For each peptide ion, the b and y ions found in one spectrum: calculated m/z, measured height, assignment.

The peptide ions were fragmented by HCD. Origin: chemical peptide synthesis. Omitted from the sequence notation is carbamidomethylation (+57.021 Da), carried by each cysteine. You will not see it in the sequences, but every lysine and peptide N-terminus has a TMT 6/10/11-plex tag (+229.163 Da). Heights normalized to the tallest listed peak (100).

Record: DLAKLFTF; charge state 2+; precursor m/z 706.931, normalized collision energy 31
BEGIN PEAKS
(166.086 5) [y1]
(267.134 7) [y2]
(345.197 34) [b1]
(443.792 37) [b4++]
(458.281 17) [b2]
(500.334 54) [b5++]
(529.318 15) [b3]
(573.868 100) [b6++]
(624.392 72) [b7++]
(884.544 17) [y5]
(886.576 7) [b4]
(955.581 15) [y6]
(1068.666 24) [y7]
(1146.729 5) [b6]
END PEAKS

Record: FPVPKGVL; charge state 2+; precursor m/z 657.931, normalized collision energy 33
BEGIN PEAKS
(231.170 3) [y2]
(371.755 3) [y5++]
(377.239 100) [b1]
(469.815 5) [y7++]
(474.291 4) [b2]
(514.339 9) [b5++]
(542.850 11) [b6++]
(573.360 21) [b3]
(592.384 32) [b7++]
(645.450 2) [y4]
(742.502 55) [y5]
(841.571 3) [y6]
(938.624 67) [y7]
END PEAKS

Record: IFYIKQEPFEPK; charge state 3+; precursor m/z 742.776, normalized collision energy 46
BEGIN PEAKS
(343.254 47) [b1]
(376.276 23) [y1]
(473.328 100) [y2]
(490.323 49) [b2]
(562.368 9) [b5++]
(602.371 7) [y3]
(626.397 9) [b6++]
(653.386 45) [b3]
(690.918 6) [b7++]
(739.445 3) [b8++]
(749.440 4) [y4]
(766.470 16) [b4]
(846.492 15) [y5]
(975.535 1) [y6]
(1123.728 2) [b5]
END PEAKS

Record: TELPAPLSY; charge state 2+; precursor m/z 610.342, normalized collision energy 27
BEGIN PEAKS
(182.081 5) [y1]
(269.113 16) [y2]
(460.260 3) [b2]
(479.250 18) [y4]
(573.345 14) [b3]
(647.340 2) [y6]
(670.397 3) [b4]
(741.434 100) [b5]
(951.571 25) [b7]
(1038.603 3) [b8]
END PEAKS